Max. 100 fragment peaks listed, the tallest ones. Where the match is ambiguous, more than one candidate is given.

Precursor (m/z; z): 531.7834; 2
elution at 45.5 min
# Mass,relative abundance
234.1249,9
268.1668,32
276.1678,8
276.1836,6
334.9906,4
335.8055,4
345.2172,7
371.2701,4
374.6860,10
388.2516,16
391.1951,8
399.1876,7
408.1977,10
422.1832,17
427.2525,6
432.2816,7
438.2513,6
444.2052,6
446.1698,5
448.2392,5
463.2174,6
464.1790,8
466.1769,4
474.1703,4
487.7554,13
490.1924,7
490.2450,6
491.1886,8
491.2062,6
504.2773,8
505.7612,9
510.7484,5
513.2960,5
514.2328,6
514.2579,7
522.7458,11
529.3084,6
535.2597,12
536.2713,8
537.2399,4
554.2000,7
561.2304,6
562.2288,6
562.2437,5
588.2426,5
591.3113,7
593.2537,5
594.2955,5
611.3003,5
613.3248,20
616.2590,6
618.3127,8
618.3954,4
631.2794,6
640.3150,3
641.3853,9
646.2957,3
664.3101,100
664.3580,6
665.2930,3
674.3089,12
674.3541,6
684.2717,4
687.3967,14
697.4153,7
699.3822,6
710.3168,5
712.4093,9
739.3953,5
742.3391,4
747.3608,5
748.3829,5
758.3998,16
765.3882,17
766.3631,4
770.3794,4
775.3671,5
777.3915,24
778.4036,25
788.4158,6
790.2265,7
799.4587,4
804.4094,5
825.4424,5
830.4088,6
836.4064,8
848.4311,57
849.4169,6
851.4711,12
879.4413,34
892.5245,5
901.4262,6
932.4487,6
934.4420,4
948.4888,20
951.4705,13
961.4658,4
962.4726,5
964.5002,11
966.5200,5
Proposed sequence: LTALELSC(cam)R [very strong, 99%]
Modifications: carbamidomethylation on C8
Chemical formula: C44H79N13O15S
Monoisotopic mass: 1061.5539 Da
Explained intensity: 29%
Cleavages seen: 5 of 8
Source protein: Phosphate-selective porin O and P (SAMN05444388_10386, A0A1M5KI88)
Organism: Flavobacterium johnsoniae
Measured neutral mass: 1061.552 Da
Order not shown by the fragments: L1-T2, S7-R9
Interpreted peaks: 664.31 = y5, 848.43 = y7, 268.17 = b3-H2O, 777.39 = y6, 422.18 = y3, 535.26 = y4, 641.39 = b6, 427.25 = int(ALEL), 830.41 = y7-H2O, 932.45 = y8-NH3, 646.30 = y5-H2O

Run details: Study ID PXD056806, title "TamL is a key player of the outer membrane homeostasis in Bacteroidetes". This sample is of Flavobacterium johnsoniae origin. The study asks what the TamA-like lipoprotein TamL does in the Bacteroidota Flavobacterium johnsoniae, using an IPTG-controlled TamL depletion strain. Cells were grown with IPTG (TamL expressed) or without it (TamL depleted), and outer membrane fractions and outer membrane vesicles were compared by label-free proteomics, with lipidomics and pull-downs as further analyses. Recorded for this sample: medium: CYE medium. enzyme=trypsin. The instrument was timsTOF Pro.